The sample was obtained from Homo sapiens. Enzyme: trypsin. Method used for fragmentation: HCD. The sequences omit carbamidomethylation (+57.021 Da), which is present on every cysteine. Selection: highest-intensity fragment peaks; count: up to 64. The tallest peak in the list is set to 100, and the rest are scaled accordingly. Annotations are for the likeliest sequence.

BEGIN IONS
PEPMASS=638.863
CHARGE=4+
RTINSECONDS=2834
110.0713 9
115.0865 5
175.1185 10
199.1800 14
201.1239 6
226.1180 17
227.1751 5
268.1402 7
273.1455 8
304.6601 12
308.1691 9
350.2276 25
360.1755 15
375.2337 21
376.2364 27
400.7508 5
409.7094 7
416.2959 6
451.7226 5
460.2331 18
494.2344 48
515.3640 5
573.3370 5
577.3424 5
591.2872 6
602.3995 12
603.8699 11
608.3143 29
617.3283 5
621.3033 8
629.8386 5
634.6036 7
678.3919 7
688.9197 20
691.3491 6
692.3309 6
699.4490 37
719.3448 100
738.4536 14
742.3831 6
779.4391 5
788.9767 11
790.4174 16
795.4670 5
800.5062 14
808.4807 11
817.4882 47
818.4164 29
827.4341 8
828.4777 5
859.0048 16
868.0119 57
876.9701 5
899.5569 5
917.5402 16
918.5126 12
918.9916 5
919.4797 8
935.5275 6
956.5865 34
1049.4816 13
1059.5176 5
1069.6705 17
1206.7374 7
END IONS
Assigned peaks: 416.2959 -> y3 +IRK, 515.3640 -> y4 +V, 602.3995 -> y5 +S, 699.4490 -> y6 +P, 350.2276 -> y6^2+, 400.7508 -> y7^2+ +T, 899.5569 -> y8 +V, 956.5865 -> y9 +G, 1069.6705 -> y10 +L, 1206.7374 -> y11 +H, 603.8699 -> y11^2+, 688.9197 -> y13^2+ +GL, 738.4536 -> y14^2+ +V, 788.9767 -> y15^2+ +T, 817.4882 -> y16^2+ +G, 868.0119 -> y17^2+ +T, 917.5402 -> y18^2+ +V, 268.1402 -> b2 +[Gln->pyro-Glu]-QR, 494.2344 -> b4 +PE, 591.2872 -> b5 +P, 719.3448 -> b6 +Q, 360.1755 -> b6^2+, 818.4164 -> b7 +V, 409.7094 -> b7^2+, 460.2331 -> b8^2+ +T, 742.3831 -> b14^2+, 827.4341 -> b16^2+ +LG, 876.9701 -> b17^2+ +V, 808.4807 -> y16-H2O^2+, 859.0048 -> y17-H2O^2+, 451.7226 -> b8-NH3^2+, 1059.5176 -> b10-H2O, 790.4174 -> b15-NH3^2+, 691.3491 -> a6, 634.6036 -> precursor-NH3^4+, 201.1239 -> int(VT), 226.1180 -> int(PQ), 308.1691 -> int(GLH), 110.0713 -> imm. H
Top hit: [Gln->pyro-Glu]-QRPEPQVTGTVGLHLGVTPSVIRK, almost certain
Formula: C113H190N34O33; Explained intensity: 74%; Bonds covered: 18 of 23; From protein: Tripeptidyl-peptidase 1 (TPP1, O14773); Protein positions: 184-207; Organism: Homo sapiens; Precursor neutral mass: 2551.423 Da; Residues the ladder does not order: Q1-R2, P3-E4, G12-L13, I22-K24